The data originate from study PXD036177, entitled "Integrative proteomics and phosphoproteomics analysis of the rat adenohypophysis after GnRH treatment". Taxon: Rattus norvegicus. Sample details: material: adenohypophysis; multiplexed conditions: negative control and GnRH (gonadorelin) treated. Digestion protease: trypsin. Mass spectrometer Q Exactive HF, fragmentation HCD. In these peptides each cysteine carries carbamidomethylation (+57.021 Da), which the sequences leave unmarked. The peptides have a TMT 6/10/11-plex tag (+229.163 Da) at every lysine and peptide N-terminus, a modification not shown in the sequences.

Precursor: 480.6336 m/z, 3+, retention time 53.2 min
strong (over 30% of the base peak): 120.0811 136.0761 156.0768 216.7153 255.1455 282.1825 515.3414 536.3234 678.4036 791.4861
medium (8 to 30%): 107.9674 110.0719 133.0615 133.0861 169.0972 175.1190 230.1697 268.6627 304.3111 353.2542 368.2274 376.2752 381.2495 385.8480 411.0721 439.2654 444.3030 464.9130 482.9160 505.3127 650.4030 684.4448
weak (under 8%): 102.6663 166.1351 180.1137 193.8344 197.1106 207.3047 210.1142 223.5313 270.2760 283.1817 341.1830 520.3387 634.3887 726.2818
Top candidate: TLAYLLPAIVH
Estimated probability: 0.99
Other contenders: -
Modifications: only the fixed ones | Chemical formula: C67[13C]4H115N14[15N]O16 | Calculated monoisotopic mass: 1438.8751 Da | Species: Rattus norvegicus | Observed mass: 1438.879 Da | Specificity: one end was not made by the enzyme | Stretches of unproven order: T1-L2
Explained peaks: 678.40 = b4, 515.34 = b3, 156.08 = y1, 791.49 = b5, 136.08 = Imm-Y, 536.32 = y5, 282.18 = internal LPA, 255.15 = y2, 110.07 = Imm-H, 169.10 = internal PA, 230.17 = intact tag, 268.66 = y5²⁺, 381.25 = internal PAIV, 368.23 = y3, 444.30 = b2, 439.27 = y4